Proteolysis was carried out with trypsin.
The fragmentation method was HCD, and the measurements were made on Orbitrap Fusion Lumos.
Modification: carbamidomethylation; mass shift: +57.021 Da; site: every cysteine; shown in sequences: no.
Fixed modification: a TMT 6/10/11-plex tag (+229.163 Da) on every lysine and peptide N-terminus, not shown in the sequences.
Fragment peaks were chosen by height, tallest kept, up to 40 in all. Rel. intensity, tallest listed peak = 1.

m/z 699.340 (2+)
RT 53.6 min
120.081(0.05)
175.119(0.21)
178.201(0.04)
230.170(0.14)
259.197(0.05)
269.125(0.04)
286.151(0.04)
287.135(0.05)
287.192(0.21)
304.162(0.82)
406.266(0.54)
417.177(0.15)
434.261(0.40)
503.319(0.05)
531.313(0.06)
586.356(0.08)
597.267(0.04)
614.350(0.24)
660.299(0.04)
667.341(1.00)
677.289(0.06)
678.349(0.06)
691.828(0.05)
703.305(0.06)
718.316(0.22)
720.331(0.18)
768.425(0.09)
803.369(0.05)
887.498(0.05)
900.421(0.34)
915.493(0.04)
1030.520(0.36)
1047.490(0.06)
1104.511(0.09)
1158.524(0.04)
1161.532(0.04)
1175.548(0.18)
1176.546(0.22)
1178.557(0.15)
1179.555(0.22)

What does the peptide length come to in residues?
Residue count: 10.

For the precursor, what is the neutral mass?
Neutral mass = 2 × (m/z − 1.00728) = 1396.665 Da.

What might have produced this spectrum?
GFPM[Oxidation]PGFDER
Posterior probability: 99%

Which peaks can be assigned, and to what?
- 120.081: immonium F
- 175.119: y1
- 230.170: cleaved tag
- 259.197: a1
- 286.151: y2-H2O
- 287.135: y2-NH3
- 287.192: b1
- 304.162: y2
- 406.266: a2
- 417.177: int(PGFD)
- 434.261: b2
- 503.319: a3
- 531.313: b3
- 614.350: b4-CH4SO
- 667.341: p-CH4SO++
- 678.349: b4
- 703.305: y6-NH3
- 720.331: y6
- 768.425: b6-CH4SO
- 803.369: y7-CH4SO
- 900.421: y8-CH4SO
- 915.493: b7-CH4SO
- 1030.520: b8-CH4SO
- 1047.490: y9-CH4SO

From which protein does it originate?
Serine hydroxymethyltransferase, mitochondrial (Shmt2, Q9CZN7), residues 495 to 504.

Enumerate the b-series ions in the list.
b1, b2, b3 and b4.

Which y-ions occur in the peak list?
y1, y2 and y6.

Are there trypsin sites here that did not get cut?
No, none.